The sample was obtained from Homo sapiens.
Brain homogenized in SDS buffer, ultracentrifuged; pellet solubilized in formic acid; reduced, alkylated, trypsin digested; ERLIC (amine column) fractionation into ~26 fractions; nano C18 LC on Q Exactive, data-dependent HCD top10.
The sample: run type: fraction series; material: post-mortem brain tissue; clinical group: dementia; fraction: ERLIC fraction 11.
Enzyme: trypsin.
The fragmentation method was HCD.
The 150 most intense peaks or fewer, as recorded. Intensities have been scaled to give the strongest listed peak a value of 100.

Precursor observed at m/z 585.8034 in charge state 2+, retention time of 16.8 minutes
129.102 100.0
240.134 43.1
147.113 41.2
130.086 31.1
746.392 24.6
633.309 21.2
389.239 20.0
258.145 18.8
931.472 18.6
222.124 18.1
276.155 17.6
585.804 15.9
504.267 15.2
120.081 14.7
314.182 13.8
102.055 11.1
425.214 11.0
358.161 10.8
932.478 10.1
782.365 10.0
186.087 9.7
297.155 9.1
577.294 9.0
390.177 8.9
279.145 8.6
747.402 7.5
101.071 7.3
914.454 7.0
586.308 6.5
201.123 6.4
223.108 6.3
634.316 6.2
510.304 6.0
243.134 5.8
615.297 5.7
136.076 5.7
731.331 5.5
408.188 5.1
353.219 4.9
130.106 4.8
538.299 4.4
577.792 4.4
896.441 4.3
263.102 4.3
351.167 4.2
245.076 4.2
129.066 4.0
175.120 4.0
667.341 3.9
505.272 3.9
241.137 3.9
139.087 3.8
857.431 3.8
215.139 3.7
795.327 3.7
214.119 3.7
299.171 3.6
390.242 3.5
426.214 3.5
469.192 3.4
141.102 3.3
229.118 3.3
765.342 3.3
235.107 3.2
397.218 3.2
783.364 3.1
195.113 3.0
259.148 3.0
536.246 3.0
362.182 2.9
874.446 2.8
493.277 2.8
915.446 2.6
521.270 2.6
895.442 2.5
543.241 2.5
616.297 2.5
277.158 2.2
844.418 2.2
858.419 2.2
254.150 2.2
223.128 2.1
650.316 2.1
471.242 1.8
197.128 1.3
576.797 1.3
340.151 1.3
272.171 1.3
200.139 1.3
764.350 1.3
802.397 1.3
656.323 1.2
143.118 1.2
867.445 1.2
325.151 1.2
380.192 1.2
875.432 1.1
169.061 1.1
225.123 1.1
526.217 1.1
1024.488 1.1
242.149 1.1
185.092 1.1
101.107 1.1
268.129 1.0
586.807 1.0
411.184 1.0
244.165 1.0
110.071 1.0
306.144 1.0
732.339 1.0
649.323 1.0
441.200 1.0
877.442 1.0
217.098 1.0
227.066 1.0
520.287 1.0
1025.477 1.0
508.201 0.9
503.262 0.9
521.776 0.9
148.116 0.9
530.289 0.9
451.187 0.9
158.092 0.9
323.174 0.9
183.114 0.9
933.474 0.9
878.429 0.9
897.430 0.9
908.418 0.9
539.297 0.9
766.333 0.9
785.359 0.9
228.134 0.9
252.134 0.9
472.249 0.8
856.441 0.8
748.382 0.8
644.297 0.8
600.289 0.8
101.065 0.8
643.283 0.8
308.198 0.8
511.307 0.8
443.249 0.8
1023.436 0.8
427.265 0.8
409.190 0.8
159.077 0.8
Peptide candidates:
1) [-17.0265]-QKGQLEDLEK (99%)
Molecular formula: C50H83N13O19; Calculated monoisotopic mass: 1169.5928 Da; Mass error: -0.5 ppm; Source protein: Girdin (CCDC88A, Q3V6T2); Measured neutral mass: 1169.592 Da
Peak labels: y1 at 147.113, y2 at 276.155, y3 at 389.239, y4 at 504.267, y5 at 633.309, y6 at 746.392, y7 at 874.446, y8 at 931.472, y9^2+ at 530.289, b2 at 240.134, b3 at 297.155, b4 at 425.214, b5 at 538.299, b6 at 667.341, b7 at 782.365, b9 at 1024.488, y1-H2O at 129.102, y1-NH3 at 130.086, y2-H2O at 258.145, y5-H2O at 615.297, y7-H2O at 856.441, y7-NH3 at 857.431, y8-NH3 at 914.454, b2-H2O at 222.124, b2-NH3 at 223.108, b3-H2O at 279.145, b4-NH3 at 408.188, b5-H2O at 520.287, b5-NH3 at 521.270, b6-NH3 at 650.316, b7-H2O at 764.350, b7-NH3 at 765.342, b8-H2O at 877.442, b8-NH3 at 878.429, a4 at 397.218, a5 at 510.304, p-H2O^2+ at 576.797, p-NH3^2+ at 577.294, p^2+ at 585.804, internal GQ-CO at 158.092, internal GQ at 186.087, internal DL-CO at 201.123, internal LE-CO at 215.139, internal LE-H2O at 225.123, internal ED-H2O at 227.066, internal DL at 229.118, internal QL at 242.149, internal LE at 243.134, internal ED at 245.076, internal GQL at 299.171, internal KGQ at 314.182, internal LED-H2O at 340.151, internal LED at 358.161, internal KGQL at 427.265, internal LEDL at 471.242, imm. Q at 101.071, imm. K at 101.107, imm. E at 102.055, y1-H2O M+1 at 130.106, y1 M+1 at 148.116, b2-H2O M+1 at 223.128, b2 M+1 at 241.137, y2-H2O M+1 at 259.148, y2 M+1 at 277.158, y3 M+1 at 390.242, b4-NH3 M+1 at 409.190, b4 M+1 at 426.214, internal LEDL M+1 at 472.249, y4 M+1 at 505.272, a5 M+1 at 511.307, p-NH3^2+ M+1 at 577.792, p^2+ M+1 at 586.308, p^2+ M+2 at 586.807, y5-H2O M+1 at 616.297, y5 M+1 at 634.316, y6 M+1 at 747.402, b7 M+1 at 783.364, y8 M+1 at 932.478, y8 M+2 at 933.474